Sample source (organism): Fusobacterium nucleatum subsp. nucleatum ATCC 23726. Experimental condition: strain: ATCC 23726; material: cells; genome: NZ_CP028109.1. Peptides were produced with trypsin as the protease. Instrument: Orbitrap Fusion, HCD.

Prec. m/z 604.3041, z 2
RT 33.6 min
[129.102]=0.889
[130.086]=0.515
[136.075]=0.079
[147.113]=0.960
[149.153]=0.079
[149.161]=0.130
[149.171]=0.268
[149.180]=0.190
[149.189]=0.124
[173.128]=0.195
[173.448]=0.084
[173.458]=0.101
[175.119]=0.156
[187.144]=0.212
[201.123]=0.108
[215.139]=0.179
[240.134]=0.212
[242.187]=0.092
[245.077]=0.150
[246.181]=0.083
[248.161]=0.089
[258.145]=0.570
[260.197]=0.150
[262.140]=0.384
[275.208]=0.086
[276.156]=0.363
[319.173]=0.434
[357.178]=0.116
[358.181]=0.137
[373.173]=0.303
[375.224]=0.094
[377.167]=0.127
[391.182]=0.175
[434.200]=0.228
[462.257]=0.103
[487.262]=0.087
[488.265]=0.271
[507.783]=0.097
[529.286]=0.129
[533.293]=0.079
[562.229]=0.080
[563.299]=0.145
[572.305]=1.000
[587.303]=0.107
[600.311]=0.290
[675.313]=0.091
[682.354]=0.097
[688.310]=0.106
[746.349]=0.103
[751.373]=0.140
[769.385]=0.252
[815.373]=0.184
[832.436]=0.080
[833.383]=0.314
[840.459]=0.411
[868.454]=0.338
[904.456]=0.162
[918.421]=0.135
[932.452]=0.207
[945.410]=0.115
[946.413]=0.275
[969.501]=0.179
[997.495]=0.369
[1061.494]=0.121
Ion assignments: 147.11: y(1) +K, 276.16: y(2) +E, 375.22: y(3) +V, 462.26: y(4) +S, 533.29: y(5) +A, 562.23: b(4), 675.31: b(5) +I, 746.35: b(6) +A, 833.38: b(7) +S, 932.45: b(8) +V, 1061.49: b(9) +E, 129.10: y(1)-H2O, 130.09: y(1)-NH3, 258.15: y(2)-H2O, 682.35: b(6)-CH4SO, 769.39: b(7)-CH4SO, 815.37: b(7)-H2O, 868.45: b(8)-CH4SO, 997.50: b(9)-CH4SO, 904.46: a(8), 572.31: prec-CH4SO^2+
Rank 1: ERM(+15.99)EIASVEK
P(correct): 0.99
PTMs: oxidation on M3
Elemental formula: C49H86N14O19S
Calculated monoisotopic mass: 1206.5914 Da
Precursor error: +1.8 ppm
Share of listed intensity explained: 49%
Cleavages seen: 6 of 9
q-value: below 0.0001
Order not shown by the fragments: E1-E4